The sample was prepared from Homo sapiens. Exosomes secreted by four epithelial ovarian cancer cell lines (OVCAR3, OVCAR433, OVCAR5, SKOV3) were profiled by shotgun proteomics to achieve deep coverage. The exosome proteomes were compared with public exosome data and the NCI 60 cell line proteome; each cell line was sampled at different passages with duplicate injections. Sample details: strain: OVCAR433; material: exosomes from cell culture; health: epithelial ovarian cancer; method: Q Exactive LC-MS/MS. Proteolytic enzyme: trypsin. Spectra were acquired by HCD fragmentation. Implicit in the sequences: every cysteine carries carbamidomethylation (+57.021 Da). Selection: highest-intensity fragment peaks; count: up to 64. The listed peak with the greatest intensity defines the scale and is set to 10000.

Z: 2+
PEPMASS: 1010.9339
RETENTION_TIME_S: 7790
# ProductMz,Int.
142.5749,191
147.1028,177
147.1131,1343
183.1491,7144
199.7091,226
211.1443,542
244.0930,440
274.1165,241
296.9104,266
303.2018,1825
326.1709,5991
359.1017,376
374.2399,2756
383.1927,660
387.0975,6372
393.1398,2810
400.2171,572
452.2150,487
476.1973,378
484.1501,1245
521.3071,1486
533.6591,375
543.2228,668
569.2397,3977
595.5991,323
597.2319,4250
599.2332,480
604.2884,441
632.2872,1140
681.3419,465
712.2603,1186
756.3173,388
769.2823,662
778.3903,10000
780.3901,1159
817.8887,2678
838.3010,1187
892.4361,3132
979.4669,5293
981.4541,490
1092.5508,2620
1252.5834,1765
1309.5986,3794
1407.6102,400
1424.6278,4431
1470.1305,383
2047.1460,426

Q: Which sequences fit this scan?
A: (pyro)-QDCPIDGCLSNPCFAGVK, probability 99%

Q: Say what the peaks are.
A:
- 147.11: y1
- 183.15: int(PI-CO)
- 211.14: int(PI)
- 303.20: y3
- 326.17: int(PID)
- 359.10: a3
- 374.24: y4
- 383.19: int(PIDG)
- 387.10: b3
- 476.20: int(PCFA)
- 484.15: b4
- 521.31: y5
- 543.22: int(PIDGC)
- 569.24: a5
- 597.23: b5
- 632.29: int(PCFAGV)
- 681.34: y6
- 712.26: b6
- 769.28: b7
- 778.39: y7
- 817.89: y15(2+)
- 892.44: y8
- 979.47: y9
- 1092.55: y10
- 1252.58: y11
- 1309.60: y12
- 1407.61: y13-NH3
- 1424.63: y13

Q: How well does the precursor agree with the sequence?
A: Calculation gives m/z 1010.9317, hence an error of +2.2 ppm.

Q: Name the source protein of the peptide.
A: Thrombospondin-1 (THBS1, P07996), residues 544 to 561.

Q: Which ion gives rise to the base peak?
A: What appears at m/z 778.3903 is y7, namely the last 7 residues (PCFAGVK), charge 1+.

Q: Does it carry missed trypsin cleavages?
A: The peptide contains none.